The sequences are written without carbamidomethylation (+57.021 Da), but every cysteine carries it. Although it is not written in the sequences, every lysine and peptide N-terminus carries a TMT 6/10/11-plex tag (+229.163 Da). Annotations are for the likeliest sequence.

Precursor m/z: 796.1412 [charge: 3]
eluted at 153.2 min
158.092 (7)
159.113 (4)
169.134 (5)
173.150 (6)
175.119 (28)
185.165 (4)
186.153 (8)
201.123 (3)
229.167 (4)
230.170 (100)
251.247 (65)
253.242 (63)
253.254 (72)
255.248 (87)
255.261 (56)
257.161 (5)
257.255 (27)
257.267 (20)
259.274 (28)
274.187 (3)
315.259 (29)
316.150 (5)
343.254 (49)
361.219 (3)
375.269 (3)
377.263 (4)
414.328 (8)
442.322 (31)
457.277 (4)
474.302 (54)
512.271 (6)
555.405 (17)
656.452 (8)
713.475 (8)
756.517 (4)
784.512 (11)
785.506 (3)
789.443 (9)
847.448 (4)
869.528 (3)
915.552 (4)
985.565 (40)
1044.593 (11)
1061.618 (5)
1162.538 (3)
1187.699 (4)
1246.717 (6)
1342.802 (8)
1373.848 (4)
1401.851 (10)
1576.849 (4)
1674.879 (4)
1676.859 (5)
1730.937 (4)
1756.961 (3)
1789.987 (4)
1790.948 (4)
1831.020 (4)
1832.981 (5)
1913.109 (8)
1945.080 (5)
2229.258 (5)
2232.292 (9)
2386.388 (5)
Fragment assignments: 175.12 is y1; 274.19 is y2; 361.22 is y3; 474.30 is y4; 789.44 is y7; 985.57 is y9; 1945.08 is y16; 343.25 is b1; 442.32 is b2; 555.41 is b3; 656.45 is b4; 713.48 is b5; 784.51 is b6; 915.55 is b7; 1044.59 is b8; 1401.85 is b9; 1913.11 is b14; 158.09 is y1-NH3; 257.16 is y2-NH3; 457.28 is y4-NH3; 315.26 is a1; 414.33 is a2; 756.52 is a6; 1373.85 is a9; 316.15 is int(SLD); 512.27 is int(PVSLD); 230.17 is tag ion
Peptide call: LVLTGAMEKPVSLDLSVR 99%
Mods: only the fixed ones
Formula: C101[13C]8H190N24[15N]2O30S
Calculated mass: 2385.4071 Da
Error: -2.2 ppm
Intensity explained: 46%
Backbone bonds with an ion: 14 of 17
From protein: Vitellogenin domain-containing protein (MGAL_10B068583, A0A8B6DJL7)
Observed mass: 2385.402 Da
Residues the ladder does not order: P10-V11, S12-D14

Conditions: Organism: Mytilus galloprovincialis. Protein extraction, acetone precipitation, TCEP reduction, iodoacetamide alkylation, trypsin digestion, TMT10plex labelling, multiplexing and pre-fractionation into 8 fractions; LC-ESI-MS/MS on an LTQ Orbitrap Elite. Sample details: material: oocytes; multiplexed conditions: seawater control, DMSO 1.5 M, ethylene glycol 1.5 M, each cryoprotectant with flash freezing or monitored slow freezing; fraction: 7. Proteins were proteolysed with trypsin. The data come from LTQ Orbitrap Elite.